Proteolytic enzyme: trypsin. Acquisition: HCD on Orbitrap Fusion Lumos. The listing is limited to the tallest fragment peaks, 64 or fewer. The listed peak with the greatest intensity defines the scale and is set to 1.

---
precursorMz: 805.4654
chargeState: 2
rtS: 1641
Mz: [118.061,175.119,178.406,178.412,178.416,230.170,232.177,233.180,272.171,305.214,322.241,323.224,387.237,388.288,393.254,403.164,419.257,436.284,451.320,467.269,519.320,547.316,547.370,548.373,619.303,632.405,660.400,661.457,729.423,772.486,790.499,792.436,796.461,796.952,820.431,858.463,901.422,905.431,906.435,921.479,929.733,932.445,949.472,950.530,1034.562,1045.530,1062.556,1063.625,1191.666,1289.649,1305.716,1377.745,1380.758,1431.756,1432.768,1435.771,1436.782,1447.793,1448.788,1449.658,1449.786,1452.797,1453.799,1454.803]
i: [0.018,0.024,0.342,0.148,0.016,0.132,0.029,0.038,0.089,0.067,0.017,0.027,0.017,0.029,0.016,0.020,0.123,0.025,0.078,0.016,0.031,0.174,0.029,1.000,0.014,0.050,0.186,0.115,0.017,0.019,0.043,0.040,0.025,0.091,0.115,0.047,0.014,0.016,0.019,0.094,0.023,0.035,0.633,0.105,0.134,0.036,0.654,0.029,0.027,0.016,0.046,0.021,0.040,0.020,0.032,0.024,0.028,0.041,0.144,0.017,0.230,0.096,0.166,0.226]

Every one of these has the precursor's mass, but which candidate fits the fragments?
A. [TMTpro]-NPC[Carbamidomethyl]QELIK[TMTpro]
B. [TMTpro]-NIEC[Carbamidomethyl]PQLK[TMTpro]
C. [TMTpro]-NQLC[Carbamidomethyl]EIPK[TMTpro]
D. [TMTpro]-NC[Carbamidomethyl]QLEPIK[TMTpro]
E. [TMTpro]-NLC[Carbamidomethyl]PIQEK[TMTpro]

C. Matching the b and y ions to the spectrum gives 3 for A, 3 for B, 12 for C, 7 for D and 3 for E.

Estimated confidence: almost certain
Matched peaks: 451.320 y(1); 548.373 y(2); 661.457 y(3); 790.499 y(4); 950.530 y(5); 1191.666 y(7); 419.257 b(1); 547.316 b(2); 660.400 b(3); 820.431 b(4); 949.472 b(5); 1062.556 b(6); 772.486 y(4)-H2O; 387.237 y(4)-NH3(2+); 932.445 b(5)-NH3; 1045.530 b(6)-NH3; 519.320 a(2); 632.405 a(3); 792.436 a(4); 921.479 a(5); 1034.562 a(6); 796.461 precursor-H2O(2+); 796.952 precursor-NH3(2+); 403.164 internal LC[Carbamidomethyl]E; 305.214 tag ion